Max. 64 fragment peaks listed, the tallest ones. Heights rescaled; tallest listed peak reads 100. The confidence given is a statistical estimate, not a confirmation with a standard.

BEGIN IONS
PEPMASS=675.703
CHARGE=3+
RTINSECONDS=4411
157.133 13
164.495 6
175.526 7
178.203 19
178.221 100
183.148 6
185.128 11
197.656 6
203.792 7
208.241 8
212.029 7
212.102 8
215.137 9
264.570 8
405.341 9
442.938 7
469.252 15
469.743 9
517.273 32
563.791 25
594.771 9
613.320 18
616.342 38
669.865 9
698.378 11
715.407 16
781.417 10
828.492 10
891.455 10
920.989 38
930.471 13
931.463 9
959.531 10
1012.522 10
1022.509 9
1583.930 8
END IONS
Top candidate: IAPELYHK(gg)MLVVGGIDR
How sure: 90%
Modifications: a diglycine remnant of ubiquitin on K8
Calculated mass: 2024.0877 Da
Backbone bonds with an ion: 7 of 16
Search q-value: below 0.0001
From protein: Lysine--tRNA ligase (KARS1, Q15046)
Residues the ladder does not order: I1-A2, P3-Y6, H7-K8, G13-R17
What each peak is: 157.133 (a2), 185.128 (b2), 517.273 (y5), 616.342 (y6), 669.865 (y11 2+), 698.378 (y7-NH3), 715.407 (y7), 828.492 (y8), 920.989 (y15 2+), 959.531 (y9)

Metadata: Source species: Homo sapiens. The sample: strain: HEK293T; material: cells; genotype: mysterin RING finger mutant (H4014N) overexpression; extract: K-ε-GG ubiquitin remnant peptide enrichment. Protein digestion was performed with trypsin. Instrument: Orbitrap Fusion Lumos; fragmentation: HCD.